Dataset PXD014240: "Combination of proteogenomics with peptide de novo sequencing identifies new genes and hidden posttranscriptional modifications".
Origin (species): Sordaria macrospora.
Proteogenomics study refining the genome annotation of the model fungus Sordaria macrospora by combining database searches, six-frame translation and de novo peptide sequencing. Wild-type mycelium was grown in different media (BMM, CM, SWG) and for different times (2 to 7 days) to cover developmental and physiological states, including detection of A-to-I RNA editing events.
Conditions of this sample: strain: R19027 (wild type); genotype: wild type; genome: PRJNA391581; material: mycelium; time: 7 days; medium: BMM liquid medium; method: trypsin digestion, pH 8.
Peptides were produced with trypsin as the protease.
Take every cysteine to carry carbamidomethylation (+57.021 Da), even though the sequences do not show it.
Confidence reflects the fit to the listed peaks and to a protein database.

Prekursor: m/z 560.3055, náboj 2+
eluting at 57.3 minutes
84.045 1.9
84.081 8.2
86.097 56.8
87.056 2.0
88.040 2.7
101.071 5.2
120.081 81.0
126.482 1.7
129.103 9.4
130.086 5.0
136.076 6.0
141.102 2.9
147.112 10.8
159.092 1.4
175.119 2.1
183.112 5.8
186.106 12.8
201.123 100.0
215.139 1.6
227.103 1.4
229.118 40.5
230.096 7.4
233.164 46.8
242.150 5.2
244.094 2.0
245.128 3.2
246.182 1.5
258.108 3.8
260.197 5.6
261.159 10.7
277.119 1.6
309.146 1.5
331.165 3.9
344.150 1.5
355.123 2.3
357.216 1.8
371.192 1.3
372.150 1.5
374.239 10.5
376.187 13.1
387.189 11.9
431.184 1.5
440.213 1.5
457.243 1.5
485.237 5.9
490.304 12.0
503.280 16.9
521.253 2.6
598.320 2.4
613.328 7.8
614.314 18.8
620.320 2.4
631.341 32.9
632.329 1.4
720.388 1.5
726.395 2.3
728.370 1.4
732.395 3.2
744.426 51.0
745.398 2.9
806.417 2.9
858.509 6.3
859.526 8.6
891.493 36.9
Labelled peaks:
y1 +K: 147.112
y2 +L: 260.197
y3 +N: 374.239
y4 +E: 503.280
y5 +Q: 631.341
y6 +L: 744.426
y7 +F: 891.493
b2 +DL: 229.118
b3 +F: 376.187
y1-H2O: 129.103
y1-NH3: 130.086
y3-NH3: 357.216
y5-H2O: 613.328
y5-NH3: 614.314
a1: 88.040
a2: 201.123
internal-LF-CO: 233.164
internal-LQ: 242.150
internal-EN: 244.094
internal-QE: 258.108
internal-LF: 261.159
internal-LQE: 371.192
internal-QEN: 372.150
internal-LQEN: 485.237
imm E-H2O: 84.045
imm K-NH3: 84.081
imm L/I: 86.097
imm N: 87.056
imm Q: 101.071
imm F: 120.081
Best match: DLFLQENLK (prob. 0.99)
Molecular formula: C51H82N12O16
Share of listed intensity explained: 83%
Bond coverage: 7 of 8
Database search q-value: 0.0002
Organism: Sordaria macrospora
Measured neutral mass: 1118.596 Da